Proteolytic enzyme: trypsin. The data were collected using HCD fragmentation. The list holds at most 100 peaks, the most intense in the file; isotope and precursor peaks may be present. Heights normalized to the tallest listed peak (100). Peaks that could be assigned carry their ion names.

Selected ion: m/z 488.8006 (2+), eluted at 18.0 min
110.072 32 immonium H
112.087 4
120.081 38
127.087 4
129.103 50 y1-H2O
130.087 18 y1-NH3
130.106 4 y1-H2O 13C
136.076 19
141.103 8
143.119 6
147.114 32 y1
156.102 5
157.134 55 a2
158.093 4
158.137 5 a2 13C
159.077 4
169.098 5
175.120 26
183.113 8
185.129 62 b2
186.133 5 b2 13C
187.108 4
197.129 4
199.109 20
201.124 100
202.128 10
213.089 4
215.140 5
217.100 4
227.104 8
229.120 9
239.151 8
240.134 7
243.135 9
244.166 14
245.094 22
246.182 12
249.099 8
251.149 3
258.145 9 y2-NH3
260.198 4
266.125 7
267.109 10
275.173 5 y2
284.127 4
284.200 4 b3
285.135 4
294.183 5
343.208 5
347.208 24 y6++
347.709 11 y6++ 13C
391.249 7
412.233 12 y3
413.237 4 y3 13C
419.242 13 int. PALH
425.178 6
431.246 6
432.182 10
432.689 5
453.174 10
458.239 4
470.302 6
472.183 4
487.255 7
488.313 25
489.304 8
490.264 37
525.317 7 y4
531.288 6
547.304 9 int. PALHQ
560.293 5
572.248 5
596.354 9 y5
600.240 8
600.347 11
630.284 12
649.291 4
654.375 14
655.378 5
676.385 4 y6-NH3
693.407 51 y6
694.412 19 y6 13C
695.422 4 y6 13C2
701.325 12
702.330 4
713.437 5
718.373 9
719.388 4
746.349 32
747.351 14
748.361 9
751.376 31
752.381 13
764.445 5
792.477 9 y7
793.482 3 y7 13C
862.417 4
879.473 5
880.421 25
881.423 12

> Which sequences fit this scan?
AIVPALHQK - secure